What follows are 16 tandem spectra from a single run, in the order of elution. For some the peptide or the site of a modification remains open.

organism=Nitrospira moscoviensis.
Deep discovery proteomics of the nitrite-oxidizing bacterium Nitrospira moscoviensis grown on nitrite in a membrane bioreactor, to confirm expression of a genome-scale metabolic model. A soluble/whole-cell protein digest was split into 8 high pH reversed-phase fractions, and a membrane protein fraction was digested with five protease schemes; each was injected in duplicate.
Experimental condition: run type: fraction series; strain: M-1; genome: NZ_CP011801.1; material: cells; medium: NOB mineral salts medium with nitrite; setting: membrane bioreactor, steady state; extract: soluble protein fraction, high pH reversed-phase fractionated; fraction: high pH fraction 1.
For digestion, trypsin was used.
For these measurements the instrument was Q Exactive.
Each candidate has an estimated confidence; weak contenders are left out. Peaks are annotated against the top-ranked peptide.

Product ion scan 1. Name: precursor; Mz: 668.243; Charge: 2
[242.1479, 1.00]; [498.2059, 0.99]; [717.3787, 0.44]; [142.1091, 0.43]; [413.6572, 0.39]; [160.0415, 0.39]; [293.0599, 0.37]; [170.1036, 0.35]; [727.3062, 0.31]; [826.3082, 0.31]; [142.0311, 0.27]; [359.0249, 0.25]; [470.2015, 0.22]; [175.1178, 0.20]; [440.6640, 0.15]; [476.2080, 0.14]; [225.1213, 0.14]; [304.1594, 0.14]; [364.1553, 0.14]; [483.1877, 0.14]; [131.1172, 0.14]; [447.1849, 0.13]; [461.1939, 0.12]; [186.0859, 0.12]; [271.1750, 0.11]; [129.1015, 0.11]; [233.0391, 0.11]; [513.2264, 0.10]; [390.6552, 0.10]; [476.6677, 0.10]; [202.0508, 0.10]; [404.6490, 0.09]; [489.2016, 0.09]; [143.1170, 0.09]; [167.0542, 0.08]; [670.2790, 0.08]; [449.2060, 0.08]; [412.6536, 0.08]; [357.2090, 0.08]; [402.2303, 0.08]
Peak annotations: nothing assigned
Best candidate: unassigned
Neutral mass: 1334.471 Da

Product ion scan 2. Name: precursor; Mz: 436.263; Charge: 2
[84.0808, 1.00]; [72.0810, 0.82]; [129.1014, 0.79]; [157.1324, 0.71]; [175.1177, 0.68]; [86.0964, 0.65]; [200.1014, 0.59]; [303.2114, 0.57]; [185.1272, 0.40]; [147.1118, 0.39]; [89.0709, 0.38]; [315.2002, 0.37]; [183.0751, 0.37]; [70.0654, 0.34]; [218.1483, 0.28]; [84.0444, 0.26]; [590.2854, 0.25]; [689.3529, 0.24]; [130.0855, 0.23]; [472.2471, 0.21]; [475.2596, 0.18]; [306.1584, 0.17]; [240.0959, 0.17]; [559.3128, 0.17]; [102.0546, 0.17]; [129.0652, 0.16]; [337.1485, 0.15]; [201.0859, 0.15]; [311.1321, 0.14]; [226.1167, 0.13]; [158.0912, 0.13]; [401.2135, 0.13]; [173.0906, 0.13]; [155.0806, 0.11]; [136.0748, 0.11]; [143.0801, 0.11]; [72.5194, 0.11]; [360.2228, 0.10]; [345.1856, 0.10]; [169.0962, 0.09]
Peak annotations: 84.08 [imm K-17], 72.08 [imm V], 129.10 [y1-18], 86.10 [imm L/I], 147.11 [y1], 315.20 [y3], 70.07 [imm P], 218.15 [y2], 84.04 [imm E-18], 130.09 [y1-17], 102.05 [imm E]
Best candidate: KIESVPAK
Conf.: outside chance
Neutral mass: 870.511 Da

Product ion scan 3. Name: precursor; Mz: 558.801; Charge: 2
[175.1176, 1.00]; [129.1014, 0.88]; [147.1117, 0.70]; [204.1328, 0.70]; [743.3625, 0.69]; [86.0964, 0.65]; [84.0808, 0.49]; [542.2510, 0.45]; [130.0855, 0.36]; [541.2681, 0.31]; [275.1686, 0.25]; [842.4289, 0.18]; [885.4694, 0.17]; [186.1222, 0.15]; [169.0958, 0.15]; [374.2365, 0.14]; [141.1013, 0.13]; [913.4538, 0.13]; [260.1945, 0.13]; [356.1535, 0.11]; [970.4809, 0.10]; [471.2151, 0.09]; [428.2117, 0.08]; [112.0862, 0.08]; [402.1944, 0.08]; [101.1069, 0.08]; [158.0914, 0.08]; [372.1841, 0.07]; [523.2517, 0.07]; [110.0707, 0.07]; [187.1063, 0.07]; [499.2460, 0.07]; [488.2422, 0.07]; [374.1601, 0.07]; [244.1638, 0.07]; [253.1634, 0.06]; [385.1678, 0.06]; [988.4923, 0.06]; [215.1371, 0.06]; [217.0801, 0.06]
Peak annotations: 129.10 [y1-18], 147.11 [y1], 204.13 [y2], 743.36 [b7], 86.10 [imm L/I], 84.08 [imm K-17], 130.09 [y1-17], 275.17 [y3], 842.43 [b8], 186.12 [y2-18], 374.24 [y4], 970.48 [b10], 112.09 [imm R-17], 101.11 [imm K], 372.18 [b7^2], 187.11 [y2-17], 253.16 [b2-17]
Best candidate: IREATGDVAGK
Conf.: probable
Intensity explained: 61%
Bond coverage: 4 of 10
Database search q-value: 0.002
Organism: Nitrospira moscoviensis
Neutral mass: 1115.587 Da

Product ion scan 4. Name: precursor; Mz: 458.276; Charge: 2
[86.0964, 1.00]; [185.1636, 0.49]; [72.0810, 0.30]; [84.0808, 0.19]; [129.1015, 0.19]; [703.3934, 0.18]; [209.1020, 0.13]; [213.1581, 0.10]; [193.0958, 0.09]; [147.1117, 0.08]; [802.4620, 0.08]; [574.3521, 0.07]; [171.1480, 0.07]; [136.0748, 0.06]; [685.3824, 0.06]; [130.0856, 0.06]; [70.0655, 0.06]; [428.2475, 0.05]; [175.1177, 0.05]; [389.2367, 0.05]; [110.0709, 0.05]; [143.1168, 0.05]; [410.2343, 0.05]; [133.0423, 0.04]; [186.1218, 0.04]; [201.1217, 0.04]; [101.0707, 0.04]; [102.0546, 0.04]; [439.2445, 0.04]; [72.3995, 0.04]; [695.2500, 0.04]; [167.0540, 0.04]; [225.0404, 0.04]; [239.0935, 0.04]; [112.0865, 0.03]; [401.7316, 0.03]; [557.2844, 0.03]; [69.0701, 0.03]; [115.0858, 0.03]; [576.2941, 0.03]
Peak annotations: 86.10 [imm L/I], 185.16 [a2], 72.08 [imm V], 84.08 [imm K-17], 129.10 [y1-18], 703.39 [y6], 213.16 [b2], 147.11 [y1], 802.46 [y7], 574.35 [y5], 685.38 [y6-18], 130.09 [y1-17], 428.25 [int. EGKL], 389.24 [y3], 186.12 [int. GK], 102.05 [imm E], 401.73 [y7^2]
Best candidate: IVEGKLEK
Conf.: probable
Intensity explained: 73%
Bond coverage: 5 of 7
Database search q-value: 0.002
Organism: Nitrospira moscoviensis
Neutral mass: 914.537 Da

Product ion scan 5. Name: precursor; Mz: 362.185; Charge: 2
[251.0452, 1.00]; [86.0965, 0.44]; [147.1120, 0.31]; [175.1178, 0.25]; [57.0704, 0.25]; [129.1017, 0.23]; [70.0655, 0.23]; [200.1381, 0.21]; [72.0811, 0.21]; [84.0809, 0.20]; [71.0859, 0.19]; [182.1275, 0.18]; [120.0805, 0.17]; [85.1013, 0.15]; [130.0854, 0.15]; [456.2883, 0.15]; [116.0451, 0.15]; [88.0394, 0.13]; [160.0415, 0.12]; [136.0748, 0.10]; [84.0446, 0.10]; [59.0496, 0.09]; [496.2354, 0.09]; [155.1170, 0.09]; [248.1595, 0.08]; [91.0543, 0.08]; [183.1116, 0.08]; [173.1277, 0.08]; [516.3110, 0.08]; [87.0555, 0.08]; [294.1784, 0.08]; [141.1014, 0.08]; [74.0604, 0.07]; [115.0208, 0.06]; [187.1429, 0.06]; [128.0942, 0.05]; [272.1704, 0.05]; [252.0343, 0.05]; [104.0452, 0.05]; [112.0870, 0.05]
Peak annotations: nothing assigned
Best candidate: not identified
Neutral mass: 722.355 Da

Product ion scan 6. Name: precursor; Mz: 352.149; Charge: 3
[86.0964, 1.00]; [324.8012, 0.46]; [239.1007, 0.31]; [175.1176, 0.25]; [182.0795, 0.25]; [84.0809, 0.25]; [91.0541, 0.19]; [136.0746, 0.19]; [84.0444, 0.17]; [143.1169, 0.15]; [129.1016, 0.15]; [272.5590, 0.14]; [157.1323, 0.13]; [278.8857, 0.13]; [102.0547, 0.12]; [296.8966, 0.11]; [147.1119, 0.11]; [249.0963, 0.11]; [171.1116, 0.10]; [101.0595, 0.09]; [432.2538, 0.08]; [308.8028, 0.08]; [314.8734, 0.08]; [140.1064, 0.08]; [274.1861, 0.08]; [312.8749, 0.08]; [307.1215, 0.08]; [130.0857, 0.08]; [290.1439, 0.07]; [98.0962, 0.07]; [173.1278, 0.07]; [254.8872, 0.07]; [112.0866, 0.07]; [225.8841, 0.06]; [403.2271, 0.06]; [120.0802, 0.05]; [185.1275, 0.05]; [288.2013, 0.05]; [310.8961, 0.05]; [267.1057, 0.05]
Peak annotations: nothing assigned
Best candidate: no reliable match
Neutral mass: 1053.425 Da

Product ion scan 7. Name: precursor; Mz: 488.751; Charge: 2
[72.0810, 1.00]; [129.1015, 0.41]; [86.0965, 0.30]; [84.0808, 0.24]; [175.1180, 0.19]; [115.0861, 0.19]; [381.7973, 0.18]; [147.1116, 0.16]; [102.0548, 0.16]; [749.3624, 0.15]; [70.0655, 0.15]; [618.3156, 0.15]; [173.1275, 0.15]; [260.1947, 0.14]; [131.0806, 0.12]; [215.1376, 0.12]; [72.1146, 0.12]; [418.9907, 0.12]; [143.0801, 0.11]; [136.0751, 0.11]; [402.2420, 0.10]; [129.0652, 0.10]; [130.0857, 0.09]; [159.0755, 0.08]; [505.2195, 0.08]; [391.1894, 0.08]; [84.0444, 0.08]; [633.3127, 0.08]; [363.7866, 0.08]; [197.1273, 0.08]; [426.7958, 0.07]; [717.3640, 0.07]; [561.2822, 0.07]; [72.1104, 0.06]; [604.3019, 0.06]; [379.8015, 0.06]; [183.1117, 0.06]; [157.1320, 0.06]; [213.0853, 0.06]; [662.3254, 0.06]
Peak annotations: 72.08 [imm V], 129.10 [y1-18], 86.10 [imm L/I], 84.08 [imm K-17], 147.11 [y1], 102.05 [imm E], 749.36 [y7], 260.19 [y2], 129.07 [b2], 130.09 [y1-17], 84.04 [imm E-18], 561.28 [y5], 662.33 [y6]
Best candidate: AGVSTGDELK
Conf.: probable
Intensity explained: 51%
Bond coverage: 6 of 9
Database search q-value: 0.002
Organism: Nitrospira moscoviensis
Neutral mass: 975.487 Da

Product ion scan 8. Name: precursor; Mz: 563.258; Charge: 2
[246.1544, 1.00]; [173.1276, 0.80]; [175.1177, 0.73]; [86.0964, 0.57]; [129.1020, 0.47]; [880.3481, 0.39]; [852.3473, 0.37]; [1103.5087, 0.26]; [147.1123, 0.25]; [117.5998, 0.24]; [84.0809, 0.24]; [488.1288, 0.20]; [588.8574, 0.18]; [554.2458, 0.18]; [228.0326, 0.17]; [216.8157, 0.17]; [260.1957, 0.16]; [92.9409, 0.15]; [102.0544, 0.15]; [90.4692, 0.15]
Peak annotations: nothing assigned
Best candidate: no peptide assigned
Neutral mass: 1124.501 Da

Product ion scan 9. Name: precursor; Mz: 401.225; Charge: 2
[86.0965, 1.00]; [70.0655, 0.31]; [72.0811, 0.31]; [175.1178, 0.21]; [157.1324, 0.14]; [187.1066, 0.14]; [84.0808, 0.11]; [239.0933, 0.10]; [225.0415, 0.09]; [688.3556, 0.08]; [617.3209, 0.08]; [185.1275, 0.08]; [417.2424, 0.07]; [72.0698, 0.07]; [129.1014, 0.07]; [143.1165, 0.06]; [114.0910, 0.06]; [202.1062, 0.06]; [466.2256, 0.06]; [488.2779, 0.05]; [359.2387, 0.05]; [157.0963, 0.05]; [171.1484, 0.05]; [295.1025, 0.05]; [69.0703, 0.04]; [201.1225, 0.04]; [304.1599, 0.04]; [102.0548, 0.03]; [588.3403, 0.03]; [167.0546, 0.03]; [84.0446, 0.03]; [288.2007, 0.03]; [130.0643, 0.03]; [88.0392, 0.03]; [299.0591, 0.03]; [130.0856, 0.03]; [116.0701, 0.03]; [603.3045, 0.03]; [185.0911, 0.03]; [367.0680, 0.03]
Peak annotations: 86.10 [imm L/I], 175.12 [y1], 157.13 [a2], 688.36 [y6], 617.32 [y5], 185.13 [b2], 488.28 [y4], 359.24 [y3], 102.05 [imm E], 84.04 [imm E-18], 288.20 [y2]
Best candidate: IAEEAIR
Conf.: favoured
Lower-ranked matches: LAEEALR (outside chance)
Neutral mass: 800.435 Da

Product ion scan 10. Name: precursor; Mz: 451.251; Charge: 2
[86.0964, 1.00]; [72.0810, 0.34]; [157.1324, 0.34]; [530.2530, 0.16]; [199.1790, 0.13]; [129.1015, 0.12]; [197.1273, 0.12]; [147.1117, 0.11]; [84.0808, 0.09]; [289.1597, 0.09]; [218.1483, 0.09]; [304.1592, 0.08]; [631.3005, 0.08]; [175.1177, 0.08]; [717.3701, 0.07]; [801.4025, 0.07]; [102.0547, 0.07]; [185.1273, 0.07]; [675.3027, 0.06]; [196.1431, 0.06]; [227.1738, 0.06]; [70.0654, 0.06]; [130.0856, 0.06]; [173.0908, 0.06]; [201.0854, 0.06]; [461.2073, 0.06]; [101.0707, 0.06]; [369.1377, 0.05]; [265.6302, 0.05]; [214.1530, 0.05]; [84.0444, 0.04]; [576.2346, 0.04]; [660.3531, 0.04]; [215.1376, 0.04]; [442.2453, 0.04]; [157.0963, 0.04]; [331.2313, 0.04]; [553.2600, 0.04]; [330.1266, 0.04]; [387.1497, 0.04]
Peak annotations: 86.10 [imm L/I], 157.13 [a2], 129.10 [y1-18], 147.11 [y1], 84.08 [imm K-17], 218.15 [y2], 717.37 [y6], 102.05 [imm E], 185.13 [b2], 130.09 [y1-17], 101.07 [imm Q], 369.14 [int. EEQ-18], 84.04 [imm E-18], 442.25 [prec-18^2], 331.23 [y3], 553.26 [b5-18], 387.15 [int. EEQ]
Best candidate: AIEEQLAK
Conf.: uncertain
Neutral mass: 900.487 Da

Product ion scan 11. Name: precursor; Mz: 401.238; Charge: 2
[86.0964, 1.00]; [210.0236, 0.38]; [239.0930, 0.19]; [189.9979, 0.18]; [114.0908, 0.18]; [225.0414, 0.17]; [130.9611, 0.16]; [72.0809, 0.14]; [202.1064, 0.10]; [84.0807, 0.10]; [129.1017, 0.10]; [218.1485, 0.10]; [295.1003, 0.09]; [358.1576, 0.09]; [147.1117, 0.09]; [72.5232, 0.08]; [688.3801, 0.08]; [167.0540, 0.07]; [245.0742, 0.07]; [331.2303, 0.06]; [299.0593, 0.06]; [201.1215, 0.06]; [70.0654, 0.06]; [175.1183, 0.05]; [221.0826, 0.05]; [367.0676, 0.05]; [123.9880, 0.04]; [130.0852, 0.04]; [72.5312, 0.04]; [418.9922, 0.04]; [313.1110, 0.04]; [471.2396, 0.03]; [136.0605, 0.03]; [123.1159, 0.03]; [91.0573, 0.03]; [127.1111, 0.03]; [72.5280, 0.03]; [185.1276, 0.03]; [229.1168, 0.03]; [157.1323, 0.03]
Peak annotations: 86.10 [imm L/I], 84.08 [imm K-17], 129.10 [y1-18], 358.16 [b3], 147.11 [y1], 245.07 [b2], 331.23 [y3], 130.09 [y1-17], 471.24 [b4]
Best candidate: DELLALK
Conf.: outside chance
Neutral mass: 800.461 Da

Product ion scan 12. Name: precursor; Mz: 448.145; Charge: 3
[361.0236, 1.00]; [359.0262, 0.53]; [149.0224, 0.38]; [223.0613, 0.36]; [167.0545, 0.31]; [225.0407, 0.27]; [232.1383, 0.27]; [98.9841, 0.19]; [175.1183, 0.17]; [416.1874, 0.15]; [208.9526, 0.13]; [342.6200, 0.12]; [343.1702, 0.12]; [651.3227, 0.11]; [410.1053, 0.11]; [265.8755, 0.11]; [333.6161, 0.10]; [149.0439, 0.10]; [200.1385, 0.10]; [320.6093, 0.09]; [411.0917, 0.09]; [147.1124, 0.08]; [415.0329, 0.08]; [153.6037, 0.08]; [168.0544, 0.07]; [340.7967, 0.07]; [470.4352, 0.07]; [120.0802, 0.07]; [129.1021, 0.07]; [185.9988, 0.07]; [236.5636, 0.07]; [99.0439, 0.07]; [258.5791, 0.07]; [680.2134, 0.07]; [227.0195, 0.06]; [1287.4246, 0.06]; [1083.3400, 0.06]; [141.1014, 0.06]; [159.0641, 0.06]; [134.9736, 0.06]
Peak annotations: nothing assigned
Best candidate: unassigned
Neutral mass: 1341.413 Da

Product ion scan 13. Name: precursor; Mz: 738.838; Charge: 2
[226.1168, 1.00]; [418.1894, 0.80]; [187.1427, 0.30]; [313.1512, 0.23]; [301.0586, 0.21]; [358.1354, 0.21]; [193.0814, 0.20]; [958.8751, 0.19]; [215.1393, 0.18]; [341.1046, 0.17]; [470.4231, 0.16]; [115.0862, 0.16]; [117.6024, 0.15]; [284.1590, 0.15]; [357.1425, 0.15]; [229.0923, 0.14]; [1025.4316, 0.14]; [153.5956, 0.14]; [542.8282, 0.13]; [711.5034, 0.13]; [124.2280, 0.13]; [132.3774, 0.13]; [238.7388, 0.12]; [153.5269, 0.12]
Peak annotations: 418.19 [y4], 187.14 [a2], 313.15 [int. PQS], 358.14 [int. NNE], 193.08 [y2], 215.14 [b2], 284.16 [b3-18]
Best candidate: ITSADTINNEPQSS
Conf.: uncertain
Neutral mass: 1475.661 Da

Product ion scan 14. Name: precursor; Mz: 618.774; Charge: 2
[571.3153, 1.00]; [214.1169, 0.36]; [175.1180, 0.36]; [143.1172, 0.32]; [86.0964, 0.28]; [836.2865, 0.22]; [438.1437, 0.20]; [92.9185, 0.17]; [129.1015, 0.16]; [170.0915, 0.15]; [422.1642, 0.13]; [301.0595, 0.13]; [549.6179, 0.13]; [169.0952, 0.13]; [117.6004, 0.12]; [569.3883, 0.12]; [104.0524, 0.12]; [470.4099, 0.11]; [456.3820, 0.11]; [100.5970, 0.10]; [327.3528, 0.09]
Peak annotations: nothing assigned
Best candidate: none found
Neutral mass: 1235.533 Da

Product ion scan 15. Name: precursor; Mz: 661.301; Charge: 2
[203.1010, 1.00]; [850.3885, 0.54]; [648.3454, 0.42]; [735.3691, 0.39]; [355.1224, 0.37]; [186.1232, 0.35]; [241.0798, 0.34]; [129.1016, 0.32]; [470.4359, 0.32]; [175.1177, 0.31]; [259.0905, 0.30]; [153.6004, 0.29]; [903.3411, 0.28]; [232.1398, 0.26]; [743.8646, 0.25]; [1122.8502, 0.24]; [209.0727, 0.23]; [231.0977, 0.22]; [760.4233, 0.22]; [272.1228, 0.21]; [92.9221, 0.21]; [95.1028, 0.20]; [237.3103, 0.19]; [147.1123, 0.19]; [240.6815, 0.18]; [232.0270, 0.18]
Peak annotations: 850.39 [y7], 648.35 [y5], 735.37 [y6], 355.12 [b3-18], 241.08 [b2-18], 175.12 [y1], 259.09 [b2], 231.10 [a2]
Best candidate: EENVDSPTQFR
Conf.: secure
Intensity explained: 36%
Bond coverage: 5 of 10
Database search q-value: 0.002
Organism: Nitrospira moscoviensis
Neutral mass: 1320.587 Da

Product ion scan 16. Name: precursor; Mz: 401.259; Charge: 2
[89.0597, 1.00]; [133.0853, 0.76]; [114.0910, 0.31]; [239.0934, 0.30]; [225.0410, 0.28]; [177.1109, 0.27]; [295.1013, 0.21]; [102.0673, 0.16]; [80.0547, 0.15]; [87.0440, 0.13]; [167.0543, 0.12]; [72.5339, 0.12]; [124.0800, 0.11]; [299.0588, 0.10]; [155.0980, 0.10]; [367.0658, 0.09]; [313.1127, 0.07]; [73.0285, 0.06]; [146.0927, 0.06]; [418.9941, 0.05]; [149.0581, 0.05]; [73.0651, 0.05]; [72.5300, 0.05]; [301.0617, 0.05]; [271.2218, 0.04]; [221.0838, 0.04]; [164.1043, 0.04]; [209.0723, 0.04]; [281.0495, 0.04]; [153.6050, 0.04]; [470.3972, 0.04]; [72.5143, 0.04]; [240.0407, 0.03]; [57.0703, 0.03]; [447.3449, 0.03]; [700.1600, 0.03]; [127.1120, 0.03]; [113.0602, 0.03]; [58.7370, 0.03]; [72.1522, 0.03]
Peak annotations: nothing assigned
Best candidate: no peptide assigned
Neutral mass: 800.503 Da